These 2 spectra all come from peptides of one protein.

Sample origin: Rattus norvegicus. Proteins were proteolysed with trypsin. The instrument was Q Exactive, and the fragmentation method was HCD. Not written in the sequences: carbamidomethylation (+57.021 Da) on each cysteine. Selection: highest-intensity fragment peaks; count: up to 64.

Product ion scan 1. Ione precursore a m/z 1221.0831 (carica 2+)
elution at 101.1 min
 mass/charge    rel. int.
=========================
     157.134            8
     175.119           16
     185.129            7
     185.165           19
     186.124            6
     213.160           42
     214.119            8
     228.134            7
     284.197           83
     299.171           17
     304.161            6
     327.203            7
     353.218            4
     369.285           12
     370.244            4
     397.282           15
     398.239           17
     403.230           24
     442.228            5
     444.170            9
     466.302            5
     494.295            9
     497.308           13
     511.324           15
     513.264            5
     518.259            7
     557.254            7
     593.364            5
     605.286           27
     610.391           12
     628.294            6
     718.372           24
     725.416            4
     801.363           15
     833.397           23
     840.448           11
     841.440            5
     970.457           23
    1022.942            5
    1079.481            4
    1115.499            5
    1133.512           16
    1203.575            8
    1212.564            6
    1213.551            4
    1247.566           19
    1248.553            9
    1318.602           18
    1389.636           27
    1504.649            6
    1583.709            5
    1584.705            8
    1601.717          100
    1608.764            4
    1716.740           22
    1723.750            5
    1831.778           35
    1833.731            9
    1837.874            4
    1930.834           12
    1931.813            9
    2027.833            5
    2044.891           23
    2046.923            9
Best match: VIAINVDDPDAANYHDISDVER (99%)
Fragment matches:
175.119: y1
304.161: y2
403.230: y3
518.259: y4
605.286: y5
718.372: y6
833.397: y7
970.457: y8
1133.512: y9
1247.566: y10
1318.602: y11
1389.636: y12
1504.649: y13
1601.717: y14
801.363: y14 2+
1716.740: y15
1831.778: y16
1930.834: y17
2044.891: y18
1022.942: y18 2+
1079.481: y19 2+
213.160: b2
284.197: b3
397.282: b4
511.324: b5
610.391: b6
725.416: b7
840.448: b8
1608.764: b15
1115.499: y9-H2O
1583.709: y14-H2O
1584.705: y14-NH3
2027.833: y18-NH3
494.295: b5-NH3
593.364: b6-NH3
185.165: a2
369.285: a4
1212.564: precursor-NH3 2+
157.134: internal IA-CO
185.129: internal IA
186.124: internal NV-CO
214.119: internal NV
228.134: internal IN
299.171: internal AIN
327.203: internal INV
398.239: internal AINV
442.228: internal INVD
444.170: internal NVDD

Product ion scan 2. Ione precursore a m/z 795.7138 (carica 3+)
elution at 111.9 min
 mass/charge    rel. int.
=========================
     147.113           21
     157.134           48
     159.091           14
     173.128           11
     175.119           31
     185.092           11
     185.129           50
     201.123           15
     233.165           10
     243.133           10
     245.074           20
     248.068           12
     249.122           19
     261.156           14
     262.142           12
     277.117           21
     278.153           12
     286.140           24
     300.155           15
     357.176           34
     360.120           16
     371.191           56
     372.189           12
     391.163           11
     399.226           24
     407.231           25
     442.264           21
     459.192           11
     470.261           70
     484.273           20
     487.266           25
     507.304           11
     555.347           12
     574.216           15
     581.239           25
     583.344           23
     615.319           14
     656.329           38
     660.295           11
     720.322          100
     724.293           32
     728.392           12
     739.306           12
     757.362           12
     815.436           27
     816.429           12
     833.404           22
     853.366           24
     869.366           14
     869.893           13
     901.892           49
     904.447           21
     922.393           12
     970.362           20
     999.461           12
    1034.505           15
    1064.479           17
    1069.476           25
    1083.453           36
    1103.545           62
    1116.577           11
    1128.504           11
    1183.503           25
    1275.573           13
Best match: AIVDALPPPCESACALPM[Oxidation]DVDK (99%)
Fragment matches:
147.113: y1
262.142: y2
720.322: y6
833.404: y7
904.447: y8
1064.479: y9
853.366: y15 2+
901.892: y16 2+
185.129: b2
399.226: b4
470.261: b5
583.344: b6
656.329: y6-CH4SO
869.893: y16-CH4SO 2+
157.134: a2
442.264: a5
555.347: a6
286.140: internal VDA
300.155: internal DAL
360.120: internal PM[Oxidation]D
459.192: internal PM[Oxidation]DV
574.216: internal PM[Oxidation]DVD
581.239: internal PPPCE

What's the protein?
inorganic diphosphatase (Ppa1, Q499R7).

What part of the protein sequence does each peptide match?
VIAINVDDPDAANYHDISDVER (198-219), AIVDALPPPCESACALPMDVDK (303-324).

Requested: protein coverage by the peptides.
44 of its 331 residues (13%).